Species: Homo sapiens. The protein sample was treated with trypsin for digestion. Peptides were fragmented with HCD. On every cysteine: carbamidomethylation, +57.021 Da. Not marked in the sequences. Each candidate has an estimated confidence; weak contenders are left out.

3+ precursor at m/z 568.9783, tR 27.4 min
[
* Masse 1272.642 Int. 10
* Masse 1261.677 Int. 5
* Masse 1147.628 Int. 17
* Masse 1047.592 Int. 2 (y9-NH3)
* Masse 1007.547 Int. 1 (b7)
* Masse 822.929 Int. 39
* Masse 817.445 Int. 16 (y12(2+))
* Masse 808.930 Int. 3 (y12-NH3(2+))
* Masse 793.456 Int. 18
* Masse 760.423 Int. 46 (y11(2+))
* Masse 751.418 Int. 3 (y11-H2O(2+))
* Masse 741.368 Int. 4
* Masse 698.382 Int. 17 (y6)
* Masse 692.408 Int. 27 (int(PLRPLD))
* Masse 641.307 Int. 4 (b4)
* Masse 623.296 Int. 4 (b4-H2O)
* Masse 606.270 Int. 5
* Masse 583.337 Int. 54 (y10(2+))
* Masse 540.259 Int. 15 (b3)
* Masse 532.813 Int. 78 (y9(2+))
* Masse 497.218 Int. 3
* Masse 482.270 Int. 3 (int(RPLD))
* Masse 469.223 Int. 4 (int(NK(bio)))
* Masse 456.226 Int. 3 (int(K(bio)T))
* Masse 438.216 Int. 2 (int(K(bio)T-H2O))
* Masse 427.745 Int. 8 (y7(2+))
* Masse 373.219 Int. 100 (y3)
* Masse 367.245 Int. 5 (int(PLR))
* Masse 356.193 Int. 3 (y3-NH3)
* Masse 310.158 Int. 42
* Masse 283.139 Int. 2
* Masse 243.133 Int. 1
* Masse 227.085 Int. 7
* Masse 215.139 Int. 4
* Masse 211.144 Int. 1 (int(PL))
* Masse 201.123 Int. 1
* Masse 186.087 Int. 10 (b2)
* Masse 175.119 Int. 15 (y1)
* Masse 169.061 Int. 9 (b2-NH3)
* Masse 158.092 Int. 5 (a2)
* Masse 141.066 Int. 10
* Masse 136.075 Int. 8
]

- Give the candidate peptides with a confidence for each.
  ANK(bio)TPLRPLDPTR
Certainty: 90%